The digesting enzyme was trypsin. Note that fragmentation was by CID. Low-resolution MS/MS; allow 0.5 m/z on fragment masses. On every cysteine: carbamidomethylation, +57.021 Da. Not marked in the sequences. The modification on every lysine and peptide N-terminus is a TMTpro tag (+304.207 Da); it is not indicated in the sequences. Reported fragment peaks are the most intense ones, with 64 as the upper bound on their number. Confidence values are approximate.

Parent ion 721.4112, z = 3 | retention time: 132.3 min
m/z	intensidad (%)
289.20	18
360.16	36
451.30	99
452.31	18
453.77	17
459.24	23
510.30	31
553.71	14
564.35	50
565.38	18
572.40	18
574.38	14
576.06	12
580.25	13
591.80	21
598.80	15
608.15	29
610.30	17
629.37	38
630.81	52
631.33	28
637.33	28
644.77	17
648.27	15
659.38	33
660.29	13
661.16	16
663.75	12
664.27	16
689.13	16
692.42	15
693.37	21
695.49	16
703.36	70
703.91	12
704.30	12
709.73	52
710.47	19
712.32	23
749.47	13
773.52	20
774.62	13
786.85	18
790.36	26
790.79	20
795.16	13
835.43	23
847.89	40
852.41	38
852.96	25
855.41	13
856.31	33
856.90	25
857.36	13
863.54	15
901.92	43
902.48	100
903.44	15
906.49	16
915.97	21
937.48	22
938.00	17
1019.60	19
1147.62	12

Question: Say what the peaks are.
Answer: y3 = 289.20, y4 = 360.16, y5 = 459.24, y7 = 629.37, y10 = 902.48, y14++ = 664.27, b6 = 835.43, b7 = 906.49, b8 = 1019.60, b8++ = 510.30, b9 = 1147.62, b10++ = 630.81, b11++ = 659.38, b15++ = 852.41, b16++ = 901.92, b17++ = 937.48, y6 or y12++ = 572.40, y10 M+1 = 903.44

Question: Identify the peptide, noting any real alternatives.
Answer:
1. LGGFGVAIQLGESGLVAGGR [confident]